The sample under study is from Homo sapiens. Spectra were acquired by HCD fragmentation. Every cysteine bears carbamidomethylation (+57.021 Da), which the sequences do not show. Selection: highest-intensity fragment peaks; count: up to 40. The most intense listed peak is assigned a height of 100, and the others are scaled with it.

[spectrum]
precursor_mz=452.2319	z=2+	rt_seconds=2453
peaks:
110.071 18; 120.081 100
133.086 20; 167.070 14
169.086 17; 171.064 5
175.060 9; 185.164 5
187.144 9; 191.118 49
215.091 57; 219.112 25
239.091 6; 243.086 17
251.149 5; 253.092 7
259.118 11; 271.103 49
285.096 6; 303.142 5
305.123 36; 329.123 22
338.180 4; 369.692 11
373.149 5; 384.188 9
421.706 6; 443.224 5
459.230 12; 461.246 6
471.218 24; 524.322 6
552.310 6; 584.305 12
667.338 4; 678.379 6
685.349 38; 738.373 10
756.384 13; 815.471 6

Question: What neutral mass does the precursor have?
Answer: 902.449 Da = 2 × (m/z − 1.00728).

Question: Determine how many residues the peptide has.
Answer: The peptide has 8 residues.

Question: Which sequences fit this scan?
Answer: FATLSLHD [almost certain]

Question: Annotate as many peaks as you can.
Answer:
| m/z | ion |
|---|---|
| 110.071 | immonium H |
| 120.081 | immonium F |
| 191.118 | a2 |
| 219.112 | b2 |
| 251.149 | internal LH |
| 253.092 | y2-18 |
| 271.103 | y2 |
| 338.180 | internal SLH |
| 369.692 | y7-18(2+) |
| 384.188 | y3 |
| 443.224 | precursor-18(2+) |
| 471.218 | y4 |
| 584.305 | y5 |
| 667.338 | y6-18 |
| 685.349 | y6 |
| 738.373 | y7-18 |
| 756.384 | y7 |